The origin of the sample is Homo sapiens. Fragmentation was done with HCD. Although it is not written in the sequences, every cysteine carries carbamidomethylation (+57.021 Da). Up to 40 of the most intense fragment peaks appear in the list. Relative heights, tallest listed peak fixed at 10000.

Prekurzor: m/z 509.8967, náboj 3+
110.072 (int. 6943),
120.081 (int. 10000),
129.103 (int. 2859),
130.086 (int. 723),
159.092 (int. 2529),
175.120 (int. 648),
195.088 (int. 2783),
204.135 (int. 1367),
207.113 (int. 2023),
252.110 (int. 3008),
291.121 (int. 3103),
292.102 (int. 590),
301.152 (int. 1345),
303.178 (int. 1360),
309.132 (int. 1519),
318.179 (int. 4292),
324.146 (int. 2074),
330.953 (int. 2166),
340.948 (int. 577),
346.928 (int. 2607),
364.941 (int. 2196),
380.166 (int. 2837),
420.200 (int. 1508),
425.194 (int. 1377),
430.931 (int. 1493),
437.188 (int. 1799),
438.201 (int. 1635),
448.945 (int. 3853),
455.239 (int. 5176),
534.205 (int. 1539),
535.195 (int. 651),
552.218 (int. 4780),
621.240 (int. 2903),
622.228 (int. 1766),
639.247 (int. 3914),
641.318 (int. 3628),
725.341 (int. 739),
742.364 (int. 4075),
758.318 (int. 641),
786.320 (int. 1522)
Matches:
1) HGNAGDSFTWHNGK	0.99
Modifications: none
Molecular formula: C66H90N22O21
Theoretical neutral mass: 1526.6651 Da
Backbone bonds with an ion: 11 of 13
Precursor neutral mass: 1526.668 Da
Order not fixed by the main ion series: H1-G2, G13-K14
What each peak is: imm. F 120.081, imm. H 110.072, y4 455.239, b6 552.218, y3 318.179, y6 742.364, b7 639.247, y5 641.318, b3-H2O 291.121, internal-HN 252.110, b7-H2O 621.240, y1-H2O 129.103, b4 380.166, b2 195.088, imm. W 159.092, internal-WH 324.146, b5 437.188, b7-NH3 622.228, b6-H2O 534.205, b8 786.320, b3 309.132, internal-TWH 425.194, y2 204.135, y3-NH3 301.152, y6-NH3 725.341, y1-NH3 130.086, b6-NH3 535.195, b3-NH3 292.102